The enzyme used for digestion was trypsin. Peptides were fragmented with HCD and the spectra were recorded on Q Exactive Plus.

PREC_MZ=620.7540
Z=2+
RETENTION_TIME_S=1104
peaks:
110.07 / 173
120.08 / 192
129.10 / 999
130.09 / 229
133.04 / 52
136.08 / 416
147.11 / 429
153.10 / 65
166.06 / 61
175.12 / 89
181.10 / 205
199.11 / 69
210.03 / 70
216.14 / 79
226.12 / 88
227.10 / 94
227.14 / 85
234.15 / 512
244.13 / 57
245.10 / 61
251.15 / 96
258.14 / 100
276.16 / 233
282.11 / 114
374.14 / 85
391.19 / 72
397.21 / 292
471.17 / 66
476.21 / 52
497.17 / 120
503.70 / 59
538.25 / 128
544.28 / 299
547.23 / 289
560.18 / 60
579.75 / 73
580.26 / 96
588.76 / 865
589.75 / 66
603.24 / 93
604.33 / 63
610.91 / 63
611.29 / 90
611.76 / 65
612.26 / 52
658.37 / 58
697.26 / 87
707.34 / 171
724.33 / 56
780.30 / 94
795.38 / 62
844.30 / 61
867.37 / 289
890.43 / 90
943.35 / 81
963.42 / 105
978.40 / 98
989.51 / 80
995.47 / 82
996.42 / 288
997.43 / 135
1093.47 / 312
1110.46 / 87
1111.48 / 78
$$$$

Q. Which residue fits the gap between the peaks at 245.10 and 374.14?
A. The gap is 129.04, which matches glutamate (E), residue mass 129.04.

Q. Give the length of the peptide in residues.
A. Its length is 9 residues.

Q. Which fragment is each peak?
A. 147.11 [y1], 234.15 [y2], 397.21 [y3], 544.28 [y4], 707.34 [y5], 867.37 [y6], 996.42 [y7], 1093.47 [y8], 547.23 [y8(2+)], 245.10 [b2], 374.14 [b3], 844.30 [b6], 129.10 [y1-18], 130.09 [y1-17], 216.14 [y2-18], 978.40 [y7-18], 181.10 [b2-64], 780.30 [b6-64], 588.76 [precursor-64(2+)], 199.11 [PE-28 internal], 227.10 [PE internal], 120.08 [Imm-F], 133.04 [Imm-C(cam)], 136.08 [Imm-Y]

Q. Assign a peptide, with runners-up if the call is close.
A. M(ox)PEC(cam)YFYSK
P(correct): 0.99

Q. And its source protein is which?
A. Putative cleavage and polyadenylation specificity factor subunit 4-like protein (CPSF4L, A6NMK7), residues 93 to 101; the same sequence is also encoded elsewhere (other genes: 1).

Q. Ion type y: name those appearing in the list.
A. y1, y2, y3, y4, y5, y6, y7 and y8.